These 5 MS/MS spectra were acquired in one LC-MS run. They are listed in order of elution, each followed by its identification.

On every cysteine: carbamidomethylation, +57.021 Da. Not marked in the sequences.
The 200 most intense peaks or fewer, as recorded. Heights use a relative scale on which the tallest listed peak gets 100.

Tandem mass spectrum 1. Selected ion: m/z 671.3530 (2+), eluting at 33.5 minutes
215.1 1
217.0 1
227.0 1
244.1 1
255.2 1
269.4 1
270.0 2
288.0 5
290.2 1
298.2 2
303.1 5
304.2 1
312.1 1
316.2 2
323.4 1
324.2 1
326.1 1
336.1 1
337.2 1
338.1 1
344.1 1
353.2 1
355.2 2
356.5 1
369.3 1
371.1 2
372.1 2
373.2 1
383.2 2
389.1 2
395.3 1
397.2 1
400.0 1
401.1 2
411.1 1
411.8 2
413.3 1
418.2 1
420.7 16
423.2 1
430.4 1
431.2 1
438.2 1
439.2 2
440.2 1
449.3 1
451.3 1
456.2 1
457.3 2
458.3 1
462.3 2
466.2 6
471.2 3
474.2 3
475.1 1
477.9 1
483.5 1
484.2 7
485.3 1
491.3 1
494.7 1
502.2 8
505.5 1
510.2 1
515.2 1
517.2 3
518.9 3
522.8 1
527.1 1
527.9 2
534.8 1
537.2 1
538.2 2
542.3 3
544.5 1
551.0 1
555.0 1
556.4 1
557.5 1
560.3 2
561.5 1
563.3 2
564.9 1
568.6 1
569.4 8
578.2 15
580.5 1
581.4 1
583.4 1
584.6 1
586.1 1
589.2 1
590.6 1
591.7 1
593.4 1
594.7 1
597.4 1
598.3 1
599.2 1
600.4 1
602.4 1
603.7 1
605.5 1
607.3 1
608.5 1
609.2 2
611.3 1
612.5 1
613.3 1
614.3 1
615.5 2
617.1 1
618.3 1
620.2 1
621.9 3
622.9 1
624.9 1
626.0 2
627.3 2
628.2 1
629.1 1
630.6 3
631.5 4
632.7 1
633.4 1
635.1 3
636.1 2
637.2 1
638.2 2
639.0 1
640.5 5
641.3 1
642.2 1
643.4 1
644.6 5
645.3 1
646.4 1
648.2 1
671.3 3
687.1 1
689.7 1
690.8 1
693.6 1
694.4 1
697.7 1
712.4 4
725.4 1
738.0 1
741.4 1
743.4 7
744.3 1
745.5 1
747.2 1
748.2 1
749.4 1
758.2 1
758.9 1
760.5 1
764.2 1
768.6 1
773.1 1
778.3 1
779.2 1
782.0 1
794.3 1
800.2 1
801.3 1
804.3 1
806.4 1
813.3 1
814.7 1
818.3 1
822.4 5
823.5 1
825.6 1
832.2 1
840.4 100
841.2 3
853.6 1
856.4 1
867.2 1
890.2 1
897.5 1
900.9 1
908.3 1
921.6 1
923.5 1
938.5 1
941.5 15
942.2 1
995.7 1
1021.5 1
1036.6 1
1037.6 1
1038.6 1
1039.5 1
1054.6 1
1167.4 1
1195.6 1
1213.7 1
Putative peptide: ADTLTPPEVDRK 0.99
Peaks accounted for:
840.4 → y7
420.7 → y7++
578.2 → y10++
941.5 → y8
569.4 → y10-H2O++
502.2 → b5
743.4 → y6
484.2 → b5-H2O
303.1 → y2
822.4 → y7-H2O
288.0 → b3
471.2 → y8++
517.2 → y4
474.2 → a5
270.0 → b3-H2O
383.2 → b4-H2O
823.5 → y7-H2O iso1
744.3 → y6 iso1
485.3 → b5-H2O iso1

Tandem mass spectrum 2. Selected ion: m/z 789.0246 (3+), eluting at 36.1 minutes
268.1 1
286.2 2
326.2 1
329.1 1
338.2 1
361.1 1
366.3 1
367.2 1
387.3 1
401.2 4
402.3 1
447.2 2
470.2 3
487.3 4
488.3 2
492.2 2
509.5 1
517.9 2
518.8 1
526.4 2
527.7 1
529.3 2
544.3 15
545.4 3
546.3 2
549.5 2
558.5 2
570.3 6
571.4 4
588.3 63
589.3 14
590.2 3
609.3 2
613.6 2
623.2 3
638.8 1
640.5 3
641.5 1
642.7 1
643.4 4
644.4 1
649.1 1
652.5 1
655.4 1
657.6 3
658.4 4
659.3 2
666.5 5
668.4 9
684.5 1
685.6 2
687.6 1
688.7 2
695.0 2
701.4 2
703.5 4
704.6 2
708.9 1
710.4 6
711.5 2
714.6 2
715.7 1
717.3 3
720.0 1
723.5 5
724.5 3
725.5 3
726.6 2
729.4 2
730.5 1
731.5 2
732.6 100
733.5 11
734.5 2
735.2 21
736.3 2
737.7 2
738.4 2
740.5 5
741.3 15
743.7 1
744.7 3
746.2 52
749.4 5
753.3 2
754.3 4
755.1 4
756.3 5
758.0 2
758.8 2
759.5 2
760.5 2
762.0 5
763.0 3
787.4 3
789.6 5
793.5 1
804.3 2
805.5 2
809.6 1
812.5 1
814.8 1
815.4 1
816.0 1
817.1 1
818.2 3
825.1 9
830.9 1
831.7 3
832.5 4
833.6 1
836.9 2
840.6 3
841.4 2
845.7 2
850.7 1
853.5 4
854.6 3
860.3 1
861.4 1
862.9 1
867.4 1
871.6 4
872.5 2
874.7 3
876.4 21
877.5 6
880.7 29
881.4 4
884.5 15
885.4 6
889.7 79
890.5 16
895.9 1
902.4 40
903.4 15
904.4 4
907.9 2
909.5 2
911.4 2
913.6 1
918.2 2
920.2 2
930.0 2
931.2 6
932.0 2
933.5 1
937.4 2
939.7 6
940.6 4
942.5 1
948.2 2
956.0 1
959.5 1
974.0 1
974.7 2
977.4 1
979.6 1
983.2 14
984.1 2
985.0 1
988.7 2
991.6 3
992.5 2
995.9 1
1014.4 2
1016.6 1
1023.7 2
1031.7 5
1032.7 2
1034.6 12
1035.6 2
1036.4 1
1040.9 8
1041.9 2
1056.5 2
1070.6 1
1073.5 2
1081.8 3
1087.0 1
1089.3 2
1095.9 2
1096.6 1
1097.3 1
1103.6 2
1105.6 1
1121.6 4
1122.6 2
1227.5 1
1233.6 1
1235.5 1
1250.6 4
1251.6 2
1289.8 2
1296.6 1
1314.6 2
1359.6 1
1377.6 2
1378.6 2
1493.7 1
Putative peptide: ERDSGLEDGRESPSFDTPSQR 0.99
Peaks accounted for:
732.6 → y13++
889.7 → b16++
588.3 → y5
746.2 → y20+++
902.4 → b8
903.4 → b8 iso1
884.5 → b8-H2O
983.2 → y18++
589.3 → y5 iso1
1034.6 → y9
487.3 → y4
703.5 → y6
1121.6 → y10
658.4 → b6
401.2 → b3
1250.6 → y11
937.4 → y8
1122.6 → y10 iso1
1035.6 → y9 iso1
704.6 → y6 iso1
1251.6 → y11 iso1
402.3 → b3 iso1

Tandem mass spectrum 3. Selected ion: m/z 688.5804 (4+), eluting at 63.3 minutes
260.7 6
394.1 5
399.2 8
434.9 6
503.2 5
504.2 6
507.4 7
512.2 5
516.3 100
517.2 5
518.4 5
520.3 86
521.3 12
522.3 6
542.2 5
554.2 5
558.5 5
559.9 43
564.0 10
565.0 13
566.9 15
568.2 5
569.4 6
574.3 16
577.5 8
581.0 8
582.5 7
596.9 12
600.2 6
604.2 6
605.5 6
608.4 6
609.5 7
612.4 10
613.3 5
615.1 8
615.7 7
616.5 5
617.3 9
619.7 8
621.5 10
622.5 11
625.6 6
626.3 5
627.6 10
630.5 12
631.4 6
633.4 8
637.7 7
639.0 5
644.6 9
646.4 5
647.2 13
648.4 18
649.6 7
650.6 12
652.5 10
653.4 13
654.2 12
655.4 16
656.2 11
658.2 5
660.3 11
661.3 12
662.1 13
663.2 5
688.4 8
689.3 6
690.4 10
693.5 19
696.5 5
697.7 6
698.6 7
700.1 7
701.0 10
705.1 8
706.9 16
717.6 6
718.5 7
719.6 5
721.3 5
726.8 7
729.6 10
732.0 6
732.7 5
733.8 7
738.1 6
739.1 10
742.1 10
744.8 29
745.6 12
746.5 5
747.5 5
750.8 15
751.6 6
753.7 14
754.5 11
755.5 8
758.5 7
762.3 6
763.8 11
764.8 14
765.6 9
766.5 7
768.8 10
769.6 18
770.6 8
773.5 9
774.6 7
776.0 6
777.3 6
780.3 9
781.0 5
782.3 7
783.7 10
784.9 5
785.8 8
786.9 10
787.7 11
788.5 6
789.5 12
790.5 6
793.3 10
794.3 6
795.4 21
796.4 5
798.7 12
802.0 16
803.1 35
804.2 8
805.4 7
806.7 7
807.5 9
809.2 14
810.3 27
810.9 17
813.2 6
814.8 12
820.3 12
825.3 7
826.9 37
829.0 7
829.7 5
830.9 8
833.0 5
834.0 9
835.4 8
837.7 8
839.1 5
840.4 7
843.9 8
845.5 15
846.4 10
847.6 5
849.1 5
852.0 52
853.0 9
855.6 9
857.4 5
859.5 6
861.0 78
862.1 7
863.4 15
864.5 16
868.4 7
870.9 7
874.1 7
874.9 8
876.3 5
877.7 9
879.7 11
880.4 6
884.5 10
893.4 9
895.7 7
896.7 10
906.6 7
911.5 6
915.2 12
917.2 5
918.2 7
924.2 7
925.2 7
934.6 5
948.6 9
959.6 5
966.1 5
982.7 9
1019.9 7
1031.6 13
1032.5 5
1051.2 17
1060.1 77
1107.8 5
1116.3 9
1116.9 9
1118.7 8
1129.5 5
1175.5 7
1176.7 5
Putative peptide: AALANEDCPHIDQALTPDEGLPFTR 0.90
Peaks accounted for:
516.3 → y9++
520.3 → y4
861.0 → b16++
1060.1 → b20++
852.0 → b16-H2O++
810.3 → b15++
845.5 → b8
753.7 → b14++
1031.6 → y9 or b19++
521.3 → y4 iso1
596.9 → b11++
846.4 → b8 iso1
780.3 → y14++
633.4 → y5

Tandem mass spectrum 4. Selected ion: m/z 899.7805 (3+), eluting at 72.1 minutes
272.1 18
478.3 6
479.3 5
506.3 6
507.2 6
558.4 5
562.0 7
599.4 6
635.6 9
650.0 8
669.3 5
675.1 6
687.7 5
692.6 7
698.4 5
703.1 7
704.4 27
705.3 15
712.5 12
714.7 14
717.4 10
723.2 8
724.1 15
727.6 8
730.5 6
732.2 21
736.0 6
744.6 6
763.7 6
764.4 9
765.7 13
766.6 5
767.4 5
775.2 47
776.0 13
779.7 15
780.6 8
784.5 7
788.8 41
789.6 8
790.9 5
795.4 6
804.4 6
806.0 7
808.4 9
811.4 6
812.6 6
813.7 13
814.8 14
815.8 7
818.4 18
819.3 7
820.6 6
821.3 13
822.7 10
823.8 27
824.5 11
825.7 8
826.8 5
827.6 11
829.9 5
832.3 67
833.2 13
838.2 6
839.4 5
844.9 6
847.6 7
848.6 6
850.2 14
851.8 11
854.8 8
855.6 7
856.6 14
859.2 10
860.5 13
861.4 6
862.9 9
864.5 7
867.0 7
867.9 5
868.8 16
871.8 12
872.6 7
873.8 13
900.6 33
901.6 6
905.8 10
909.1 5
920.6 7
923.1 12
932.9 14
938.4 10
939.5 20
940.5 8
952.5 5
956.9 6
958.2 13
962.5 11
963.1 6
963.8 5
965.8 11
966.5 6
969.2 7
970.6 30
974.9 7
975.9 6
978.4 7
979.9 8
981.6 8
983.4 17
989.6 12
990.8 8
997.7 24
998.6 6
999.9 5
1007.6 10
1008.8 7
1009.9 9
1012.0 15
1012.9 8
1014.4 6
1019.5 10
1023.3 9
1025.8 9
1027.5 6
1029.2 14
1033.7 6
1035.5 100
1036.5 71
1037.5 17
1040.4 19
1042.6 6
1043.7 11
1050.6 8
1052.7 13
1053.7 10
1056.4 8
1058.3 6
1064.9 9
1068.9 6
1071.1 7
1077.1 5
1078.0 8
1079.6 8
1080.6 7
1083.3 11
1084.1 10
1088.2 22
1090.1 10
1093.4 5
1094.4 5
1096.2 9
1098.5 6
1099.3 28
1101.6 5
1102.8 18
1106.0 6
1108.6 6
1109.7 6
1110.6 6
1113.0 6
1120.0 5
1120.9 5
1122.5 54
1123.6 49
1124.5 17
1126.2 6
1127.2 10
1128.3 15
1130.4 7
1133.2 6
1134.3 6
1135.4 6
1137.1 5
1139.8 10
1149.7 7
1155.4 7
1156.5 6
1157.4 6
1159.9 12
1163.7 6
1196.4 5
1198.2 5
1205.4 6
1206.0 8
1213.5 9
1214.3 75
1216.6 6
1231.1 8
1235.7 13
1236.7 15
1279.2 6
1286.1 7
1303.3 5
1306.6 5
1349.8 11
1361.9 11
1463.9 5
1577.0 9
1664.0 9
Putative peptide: WSSYPPKEFILNISPYAPYGDPR 0.99
Peaks accounted for:
1035.5 → y9
1036.5 → y9 iso1
832.3 → b14++
1122.5 → y10 or b9
775.2 → y7
788.8 → y14++ or b13++
704.4 → y6
997.7 → b17++
732.2 → y13++ or b12++
272.1 → y2
818.4 → a7
705.3 → y6 iso1
1235.7 → y11 or b10
776.0 → y7 iso1
962.5 → b16++
938.4 → y8
1213.5 → b21++

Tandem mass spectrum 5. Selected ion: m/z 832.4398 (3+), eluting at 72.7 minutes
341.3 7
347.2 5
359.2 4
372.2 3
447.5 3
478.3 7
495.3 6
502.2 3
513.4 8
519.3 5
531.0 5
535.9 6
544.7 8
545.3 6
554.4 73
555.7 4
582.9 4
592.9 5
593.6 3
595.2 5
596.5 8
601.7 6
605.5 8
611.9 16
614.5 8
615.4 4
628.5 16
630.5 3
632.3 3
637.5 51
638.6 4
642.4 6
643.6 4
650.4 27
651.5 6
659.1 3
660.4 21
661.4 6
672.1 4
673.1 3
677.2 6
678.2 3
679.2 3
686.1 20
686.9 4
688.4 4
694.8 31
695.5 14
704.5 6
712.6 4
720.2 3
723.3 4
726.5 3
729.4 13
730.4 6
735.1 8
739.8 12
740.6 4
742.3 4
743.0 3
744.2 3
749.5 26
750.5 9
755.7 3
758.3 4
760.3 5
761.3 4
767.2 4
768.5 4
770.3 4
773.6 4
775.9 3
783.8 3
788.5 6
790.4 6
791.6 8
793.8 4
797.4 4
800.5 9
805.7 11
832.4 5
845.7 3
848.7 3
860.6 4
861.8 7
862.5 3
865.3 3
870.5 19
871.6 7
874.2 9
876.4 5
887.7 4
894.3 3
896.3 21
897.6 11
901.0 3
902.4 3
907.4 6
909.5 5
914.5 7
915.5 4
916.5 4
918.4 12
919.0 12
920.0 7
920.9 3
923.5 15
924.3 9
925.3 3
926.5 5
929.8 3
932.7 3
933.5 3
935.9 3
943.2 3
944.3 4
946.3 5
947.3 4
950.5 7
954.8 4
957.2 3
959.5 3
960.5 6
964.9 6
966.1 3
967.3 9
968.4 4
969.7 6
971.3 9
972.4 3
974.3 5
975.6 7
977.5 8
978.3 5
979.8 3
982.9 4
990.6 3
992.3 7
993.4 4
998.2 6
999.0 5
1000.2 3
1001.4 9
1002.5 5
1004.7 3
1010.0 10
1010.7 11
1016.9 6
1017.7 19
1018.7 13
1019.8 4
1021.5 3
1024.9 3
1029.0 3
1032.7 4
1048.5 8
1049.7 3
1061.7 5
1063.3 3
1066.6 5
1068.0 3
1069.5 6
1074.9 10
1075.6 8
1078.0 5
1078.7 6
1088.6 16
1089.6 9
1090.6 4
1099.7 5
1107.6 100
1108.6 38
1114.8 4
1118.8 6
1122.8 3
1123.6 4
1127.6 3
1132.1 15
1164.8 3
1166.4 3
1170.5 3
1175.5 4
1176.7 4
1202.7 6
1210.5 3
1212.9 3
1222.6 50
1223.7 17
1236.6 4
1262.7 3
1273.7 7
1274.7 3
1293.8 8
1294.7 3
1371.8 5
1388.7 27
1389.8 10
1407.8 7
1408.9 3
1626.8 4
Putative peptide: KLVATM[+15.9949]PLFANADPNFVTAMLSK 0.99
Peaks accounted for:
1107.6 → y10
554.4 → y10++
637.5 → b12++
1222.6 → y11
1108.6 → y10 iso1
694.8 → b13++
650.4 → y6
1388.7 → b13
749.5 → y7
660.4 → b6
896.3 → y8
686.1 → b13-H2O++
870.5 → b8
1017.7 → b9
1223.7 → y11 iso1
628.5 → b12-H2O++
611.9 → y11++
1088.6 → b10
1132.1 → b21++
923.5 → b17++
729.4 → a7
1018.7 → b9 iso1
739.8 → y14++
918.4 → y17++
1010.0 → b19++
1389.8 → b13 iso1
1074.9 → b20++
874.2 → b16++
750.5 → y7 iso1
800.5 → b15++
1293.8 → y12
791.6 → b15-H2O++
513.4 → b5
871.6 → b8 iso1
478.3 → y4
1273.7 → b12
1407.8 → y13
341.3 → b3
1202.7 → b11
651.5 → y6 iso1
661.4 → b6 iso1
347.2 → y3
1274.7 → b12 iso1
1408.9 → y13 iso1
1294.7 → y12 iso1

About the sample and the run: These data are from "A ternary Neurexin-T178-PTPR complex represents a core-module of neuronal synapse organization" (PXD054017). Organisms in this study: Mus musculus and Rattus norvegicus. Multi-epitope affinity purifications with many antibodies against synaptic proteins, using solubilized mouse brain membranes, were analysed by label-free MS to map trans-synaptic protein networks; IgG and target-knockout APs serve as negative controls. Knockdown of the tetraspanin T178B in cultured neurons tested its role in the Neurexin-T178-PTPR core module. Experimental condition: material: brain membrane fraction; treatment: affinity purification with anti-TAFA2; method: Orbitrap Elite, CID top10. The peptides come from proteins digested with trypsin. The fragments were produced by CID. MS2 resolution: low (0.5 m/z tolerance).